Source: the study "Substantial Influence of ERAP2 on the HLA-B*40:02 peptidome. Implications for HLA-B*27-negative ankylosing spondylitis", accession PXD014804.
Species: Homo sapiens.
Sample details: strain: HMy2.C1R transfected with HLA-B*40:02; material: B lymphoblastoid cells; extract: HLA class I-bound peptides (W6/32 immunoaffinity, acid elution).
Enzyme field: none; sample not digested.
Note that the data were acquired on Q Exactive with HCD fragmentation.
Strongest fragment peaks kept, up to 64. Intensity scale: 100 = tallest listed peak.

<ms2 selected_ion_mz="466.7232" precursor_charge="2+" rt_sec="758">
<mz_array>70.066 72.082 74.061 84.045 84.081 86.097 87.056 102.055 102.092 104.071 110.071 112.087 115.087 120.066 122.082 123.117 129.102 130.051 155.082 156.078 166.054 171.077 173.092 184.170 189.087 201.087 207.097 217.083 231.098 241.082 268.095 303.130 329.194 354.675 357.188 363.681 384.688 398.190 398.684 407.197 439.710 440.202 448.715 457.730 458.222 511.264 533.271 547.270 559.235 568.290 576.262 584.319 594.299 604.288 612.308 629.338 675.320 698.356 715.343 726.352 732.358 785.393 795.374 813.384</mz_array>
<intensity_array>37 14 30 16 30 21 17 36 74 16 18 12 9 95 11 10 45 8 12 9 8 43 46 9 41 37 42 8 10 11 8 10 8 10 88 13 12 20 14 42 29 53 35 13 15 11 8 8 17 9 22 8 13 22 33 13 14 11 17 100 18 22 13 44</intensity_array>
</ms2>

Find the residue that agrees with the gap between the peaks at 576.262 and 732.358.
Observed difference: 156.096. Matching residue: arginine (R). Residue mass: 156.101.

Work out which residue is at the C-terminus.
It is threonine (T).

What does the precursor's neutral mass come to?
Neutral mass = 2 × (m/z − 1.00728) = 931.432 Da.

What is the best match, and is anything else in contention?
{"AERPGTNST": 0.90}

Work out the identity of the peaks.
P immonium: 70.066
T immonium: 74.061
E-H2O immonium: 84.045
N immonium: 87.056
y1-H2O+: 102.055
R-NH3 immonium: 112.087
y1+: 120.066
int. PG: 155.082
a2+: 173.092
y2-H2O+: 189.087
b2+: 201.087
y2+: 207.097
y3-H2O+: 303.130
a3+: 329.194
b7-H2O++: 354.675
b3+: 357.188
b7++: 363.681
b8-H2O++: 398.190
b8-NH3++: 398.684
b8++: 407.197
b5+: 511.264
y6-NH3+: 559.235
y6+: 576.262
a6+: 584.319
b6-H2O+: 594.299
b6+: 612.308
a7+: 698.356
y7-NH3+: 715.343
b7+: 726.352
y7+: 732.358
a8+: 785.393
b8-H2O+: 795.374
b8+: 813.384

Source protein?
Transcription intermediary factor 1-beta (TRIM28, Q13263), residues 410 to 418.